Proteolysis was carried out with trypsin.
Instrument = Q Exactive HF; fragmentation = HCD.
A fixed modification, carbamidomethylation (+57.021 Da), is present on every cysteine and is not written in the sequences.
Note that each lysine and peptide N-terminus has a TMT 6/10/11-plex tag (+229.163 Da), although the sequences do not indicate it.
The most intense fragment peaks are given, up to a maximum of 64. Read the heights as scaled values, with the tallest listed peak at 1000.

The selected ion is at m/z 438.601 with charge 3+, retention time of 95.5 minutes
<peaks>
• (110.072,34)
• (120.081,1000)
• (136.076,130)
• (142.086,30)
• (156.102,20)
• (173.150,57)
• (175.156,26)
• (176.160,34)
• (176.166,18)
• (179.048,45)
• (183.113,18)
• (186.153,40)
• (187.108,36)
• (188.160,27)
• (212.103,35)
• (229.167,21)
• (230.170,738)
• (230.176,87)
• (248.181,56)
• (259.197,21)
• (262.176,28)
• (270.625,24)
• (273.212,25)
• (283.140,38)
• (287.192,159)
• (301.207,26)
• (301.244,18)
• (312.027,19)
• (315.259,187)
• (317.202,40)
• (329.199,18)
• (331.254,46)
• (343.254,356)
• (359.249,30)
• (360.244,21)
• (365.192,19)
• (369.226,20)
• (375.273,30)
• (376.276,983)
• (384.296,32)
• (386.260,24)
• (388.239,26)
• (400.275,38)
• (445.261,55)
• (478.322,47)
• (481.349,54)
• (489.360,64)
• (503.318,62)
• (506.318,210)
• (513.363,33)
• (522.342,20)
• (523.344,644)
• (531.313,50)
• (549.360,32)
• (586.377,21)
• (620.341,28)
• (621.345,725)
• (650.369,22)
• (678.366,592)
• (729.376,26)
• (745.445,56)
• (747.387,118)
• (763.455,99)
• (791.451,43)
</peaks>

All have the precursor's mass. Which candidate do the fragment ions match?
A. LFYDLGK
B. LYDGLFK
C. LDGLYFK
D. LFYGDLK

The answer is B.

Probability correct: 0.98
Fragment ions: y(1) 376.276 | y(2) 523.344 | y(2)^2 262.176 | b(1) 343.254 | b(2) 506.318 | b(3) 621.345 | b(4) 678.366 | b(5) 791.451 | y(1)-NH3 359.249 | a(1) 315.259 | a(2) 478.322 | a(4) 650.369 | a(5) 763.455 | imm. F 120.081 | imm. Y 136.076 | whole tag 230.170